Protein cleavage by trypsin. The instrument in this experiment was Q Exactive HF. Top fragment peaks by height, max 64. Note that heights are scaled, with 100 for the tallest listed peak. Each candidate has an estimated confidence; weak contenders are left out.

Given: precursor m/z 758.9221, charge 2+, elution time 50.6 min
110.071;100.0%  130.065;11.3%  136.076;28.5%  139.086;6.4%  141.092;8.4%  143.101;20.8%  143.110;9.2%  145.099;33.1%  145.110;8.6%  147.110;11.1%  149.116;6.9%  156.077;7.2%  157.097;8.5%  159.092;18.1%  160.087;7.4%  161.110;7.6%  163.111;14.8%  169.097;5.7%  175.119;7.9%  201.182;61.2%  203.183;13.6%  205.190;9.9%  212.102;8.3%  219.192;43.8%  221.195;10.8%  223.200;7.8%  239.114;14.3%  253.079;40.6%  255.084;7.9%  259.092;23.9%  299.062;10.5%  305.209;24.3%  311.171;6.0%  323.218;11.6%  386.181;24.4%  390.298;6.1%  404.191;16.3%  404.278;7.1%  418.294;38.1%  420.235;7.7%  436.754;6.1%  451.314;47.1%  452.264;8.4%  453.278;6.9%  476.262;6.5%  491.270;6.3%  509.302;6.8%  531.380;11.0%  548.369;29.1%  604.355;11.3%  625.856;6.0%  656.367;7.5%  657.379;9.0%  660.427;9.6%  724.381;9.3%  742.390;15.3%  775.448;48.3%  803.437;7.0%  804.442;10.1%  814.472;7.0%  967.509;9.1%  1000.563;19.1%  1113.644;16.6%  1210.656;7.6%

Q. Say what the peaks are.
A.
110.071 → imm(H)
775.448 → b4
418.294 → b1
386.181 → y3-H2O
1000.563 → b7
1113.644 → b8
404.191 → y3
742.390 → y7
531.380 → b2
660.427 → b3
724.381 → y7-H2O
476.262 → int PAGLH
390.298 → a1
625.856 → b9++

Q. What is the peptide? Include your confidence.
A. [+304.2054]-LLEDPAGLHTF (near certain)

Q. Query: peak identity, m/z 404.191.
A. m/z 404.191 is labelled y3, which refers to the last 3 residues (HTF), charge 1+.

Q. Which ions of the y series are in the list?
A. y3 and y7.

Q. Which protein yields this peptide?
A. Putative regulator of G protein signaling (C7M84_017260, A0A3R7LUN0), residues 233 to 243.

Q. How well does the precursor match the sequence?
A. The m/z should be 758.9193 in theory, so the error is +3.7 ppm.